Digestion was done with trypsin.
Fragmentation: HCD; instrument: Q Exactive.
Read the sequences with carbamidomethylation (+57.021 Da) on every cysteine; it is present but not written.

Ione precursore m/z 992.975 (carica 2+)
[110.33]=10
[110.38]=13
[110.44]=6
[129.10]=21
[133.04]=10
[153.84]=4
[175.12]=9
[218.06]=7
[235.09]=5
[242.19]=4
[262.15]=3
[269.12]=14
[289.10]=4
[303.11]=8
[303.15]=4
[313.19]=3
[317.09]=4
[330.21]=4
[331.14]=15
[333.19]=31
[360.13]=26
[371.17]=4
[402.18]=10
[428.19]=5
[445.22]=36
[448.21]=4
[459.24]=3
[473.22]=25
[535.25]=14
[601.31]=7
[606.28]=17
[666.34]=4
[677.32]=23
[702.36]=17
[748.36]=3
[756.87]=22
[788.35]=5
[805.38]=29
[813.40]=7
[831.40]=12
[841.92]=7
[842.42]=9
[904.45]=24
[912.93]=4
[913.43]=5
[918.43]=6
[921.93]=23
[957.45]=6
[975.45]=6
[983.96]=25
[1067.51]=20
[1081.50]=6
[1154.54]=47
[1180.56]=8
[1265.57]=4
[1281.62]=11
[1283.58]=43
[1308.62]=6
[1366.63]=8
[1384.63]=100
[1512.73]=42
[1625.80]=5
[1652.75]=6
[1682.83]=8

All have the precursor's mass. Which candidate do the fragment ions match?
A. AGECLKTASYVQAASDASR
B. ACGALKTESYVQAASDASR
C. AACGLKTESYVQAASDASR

(C)
Ion types: b and y; matched: 18 for A, 29 for B and 31 for C.

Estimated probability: 0.99
Fragment assignments: 175.12 -> y1, 262.15 -> y2, 333.19 -> y3, 448.21 -> y4, 535.25 -> y5, 606.28 -> y6, 677.32 -> y7, 805.38 -> y8, 904.45 -> y9, 1067.51 -> y10, 1154.54 -> y11, 1283.58 -> y12, 1384.63 -> y13, 1512.73 -> y14, 756.87 -> y14++, 1625.80 -> y15, 1682.83 -> y16, 841.92 -> y16++, 921.93 -> y17++, 957.45 -> y18++, 303.11 -> b3, 360.13 -> b4, 473.22 -> b5, 601.31 -> b6, 702.36 -> b7, 831.40 -> b8, 918.43 -> b9, 1081.50 -> b10, 1180.56 -> b11, 1308.62 -> b12, 1652.75 -> b16, 788.35 -> y8-NH3, 1265.57 -> y12-H2O, 1366.63 -> y13-H2O, 748.36 -> y14-NH3++, 912.93 -> y17-H2O++, 913.43 -> y17-NH3++, 445.22 -> a5, 983.96 -> precursor-H2O++, 218.06 -> int CG, 242.19 -> int LK, 289.10 -> int ACG, 331.14 -> int CGL, 402.18 -> int ACGL, 459.24 -> int CGLK, 133.04 -> C(cam) immonium, 842.42 -> y16++ 13C